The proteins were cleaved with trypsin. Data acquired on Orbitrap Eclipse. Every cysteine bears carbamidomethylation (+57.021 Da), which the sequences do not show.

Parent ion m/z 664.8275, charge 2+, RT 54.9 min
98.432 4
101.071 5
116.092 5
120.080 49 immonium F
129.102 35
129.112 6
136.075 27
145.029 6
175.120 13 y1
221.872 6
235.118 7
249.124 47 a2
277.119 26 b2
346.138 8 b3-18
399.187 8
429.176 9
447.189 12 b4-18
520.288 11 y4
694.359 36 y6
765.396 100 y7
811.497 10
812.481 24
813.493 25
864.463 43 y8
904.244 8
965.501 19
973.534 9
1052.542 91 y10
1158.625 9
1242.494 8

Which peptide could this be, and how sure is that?
FESTVASSITMR
Probability correct: 0.99

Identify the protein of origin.
Transmembrane protein (TGME49_233220, S8F2E2), residues 713 to 724.

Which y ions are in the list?
y1, y4, y6, y7, y8 and y10.

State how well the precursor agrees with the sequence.
The calculated m/z is 664.8294, so the error is -2.8 ppm.